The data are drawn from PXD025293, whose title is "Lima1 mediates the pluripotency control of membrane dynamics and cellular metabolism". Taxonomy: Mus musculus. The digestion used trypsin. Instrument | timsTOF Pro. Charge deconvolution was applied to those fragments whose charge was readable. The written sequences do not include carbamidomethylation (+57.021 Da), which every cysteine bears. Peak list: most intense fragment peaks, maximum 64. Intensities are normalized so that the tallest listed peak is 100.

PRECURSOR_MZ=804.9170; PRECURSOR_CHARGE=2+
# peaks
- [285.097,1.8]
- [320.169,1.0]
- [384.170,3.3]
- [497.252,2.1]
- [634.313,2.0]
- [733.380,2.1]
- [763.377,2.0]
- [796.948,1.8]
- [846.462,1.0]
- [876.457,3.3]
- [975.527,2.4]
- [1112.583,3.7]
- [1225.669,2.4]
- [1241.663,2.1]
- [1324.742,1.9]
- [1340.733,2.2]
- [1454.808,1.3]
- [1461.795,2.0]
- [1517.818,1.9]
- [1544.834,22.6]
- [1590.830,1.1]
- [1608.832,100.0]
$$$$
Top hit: M[Oxidation]HVLHVLSCVIER
Estimated confidence: 99%
PTMs: oxidation on M1 | Chemical formula: C69H117N21O19S2 | Theoretical neutral mass: 1607.8276 Da | Error: -5.1 ppm | Intensity explained: 80% | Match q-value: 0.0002 | Source protein: Importin-11 (Ipo11, Q8K2V6) | Precursor neutral mass: 1607.819 Da
What each peak is: 285.097 b_2, 320.169 b_3-CH4SO, 384.170 b_3, 497.252 b_4, 634.313 b_5, 733.380 b_6, 763.377 y_6, 846.462 b_7, 876.457 y_7, 975.527 y_8, 1112.583 y_9, 1225.669 y_10, 1324.742 y_11, 1461.795 y_12, 1608.832 prec